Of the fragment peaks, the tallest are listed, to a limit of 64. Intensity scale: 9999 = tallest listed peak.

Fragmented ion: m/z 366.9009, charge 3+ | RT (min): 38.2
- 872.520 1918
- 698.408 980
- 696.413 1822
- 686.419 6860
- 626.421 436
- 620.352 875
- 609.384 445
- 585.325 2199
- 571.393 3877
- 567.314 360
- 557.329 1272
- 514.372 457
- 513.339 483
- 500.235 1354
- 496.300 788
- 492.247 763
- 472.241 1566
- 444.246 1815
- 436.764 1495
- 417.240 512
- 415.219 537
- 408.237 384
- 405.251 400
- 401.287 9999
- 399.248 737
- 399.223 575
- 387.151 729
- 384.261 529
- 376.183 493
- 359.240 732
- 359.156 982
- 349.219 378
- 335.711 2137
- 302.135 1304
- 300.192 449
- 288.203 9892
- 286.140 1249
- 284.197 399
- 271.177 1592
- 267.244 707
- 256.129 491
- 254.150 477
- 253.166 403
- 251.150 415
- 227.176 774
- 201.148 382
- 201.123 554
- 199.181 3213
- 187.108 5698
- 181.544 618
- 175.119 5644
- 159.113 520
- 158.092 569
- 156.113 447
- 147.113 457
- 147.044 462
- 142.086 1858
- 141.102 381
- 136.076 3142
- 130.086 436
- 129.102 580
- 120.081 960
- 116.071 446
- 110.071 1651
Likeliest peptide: LIK[Carboxymethyl]DGLIIR (75%); anything else (25%)
Observed mass: 1097.681 Da
Annotated peaks:
| m/z | ion |
|---|---|
| 175.119 | y1 |
| 288.203 | y2 |
| 401.287 | y3 |
| 201.148 | y3++ |
| 514.372 | y4 |
| 571.393 | y5 |
| 686.419 | y6 |
| 872.520 | y7 |
| 436.764 | y7++ |
| 227.176 | b2 |
| 585.325 | b5 |
| 698.408 | b6 |
| 158.092 | y1-NH3 |
| 271.177 | y2-NH3 |
| 384.261 | y3-NH3 |
| 567.314 | b5-H2O |
| 199.181 | a2 |
| 557.329 | a5 |
| 284.197 | GLI internal |
| 286.140 | DGL internal |
| 300.192 | IK[Carboxymethyl] internal |
| 302.135 | K[Carboxymethyl]D internal |
| 359.156 | K[Carboxymethyl]DG internal |
| 399.223 | DGLI internal |
| 415.219 | IK[Carboxymethyl]D internal |
| 472.241 | IK[Carboxymethyl]DG internal |

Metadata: Species sampled: Homo sapiens. The sample: strain: JVM2; material: nuclear protein extract; genotype: BioID2 only (control); treatment: doxycycline 0.1 ug/mL and biotin 50 uM; time: 24 h; extract: streptavidin pull-down of biotinylated proteins. The sample was digested using trypsin. The peptide ions were fragmented by HCD; the mass spectrometer was Orbitrap Fusion Lumos.